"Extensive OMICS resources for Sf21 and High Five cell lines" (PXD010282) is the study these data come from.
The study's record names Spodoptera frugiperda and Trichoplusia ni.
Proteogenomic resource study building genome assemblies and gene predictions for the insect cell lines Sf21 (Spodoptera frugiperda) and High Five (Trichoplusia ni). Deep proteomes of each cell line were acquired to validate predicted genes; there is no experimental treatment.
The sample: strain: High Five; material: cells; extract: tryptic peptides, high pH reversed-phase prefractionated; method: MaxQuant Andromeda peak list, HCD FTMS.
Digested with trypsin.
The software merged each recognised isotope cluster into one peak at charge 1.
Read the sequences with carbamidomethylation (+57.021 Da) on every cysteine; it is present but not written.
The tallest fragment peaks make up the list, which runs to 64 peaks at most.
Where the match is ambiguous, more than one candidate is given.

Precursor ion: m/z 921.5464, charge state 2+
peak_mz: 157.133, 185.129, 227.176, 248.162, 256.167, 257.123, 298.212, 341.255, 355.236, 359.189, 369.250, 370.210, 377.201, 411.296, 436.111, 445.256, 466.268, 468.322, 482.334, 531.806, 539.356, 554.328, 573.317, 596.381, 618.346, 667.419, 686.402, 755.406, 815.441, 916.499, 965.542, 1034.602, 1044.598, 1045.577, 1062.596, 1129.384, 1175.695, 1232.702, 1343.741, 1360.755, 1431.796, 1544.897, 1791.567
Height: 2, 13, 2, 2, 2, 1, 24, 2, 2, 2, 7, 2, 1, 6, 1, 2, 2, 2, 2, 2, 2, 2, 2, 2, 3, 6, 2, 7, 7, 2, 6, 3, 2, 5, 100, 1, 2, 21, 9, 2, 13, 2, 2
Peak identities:
  1062.596 y9
  298.212 b3
  1232.702 y11
  1431.796 y13
  185.129 b2
  1343.741 y12-NH3
  755.406 y6
  965.542 y8
  667.419 b7
  411.296 b4
  1045.577 y9-NH3
  618.346 y5
  1544.897 y14
  370.210 internal LAQG
  531.806 y9^2
  1360.755 y12
  1044.598 y9-H2O
  248.162 y2
  686.402 internal PPLHQL
  359.189 y3-H2O
  482.334 b5
  157.133 a2
  445.256 internal PPLH
  227.176 internal LL
  573.317 internal PPLHQ
  377.201 y3
  257.123 internal AQG
Leading candidate: ALLLAQGLPPLHQLETK, probability 99%
Chemical formula: C85H144N22O23 | Calculated monoisotopic mass: 1841.0775 Da | Explained intensity: 86% | Cleavages seen: 12 of 16 | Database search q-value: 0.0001 | Taxon: Trichoplusia ni | Stretches of unproven order: A1-L2, P10-L11, Q13-L14, T16-K17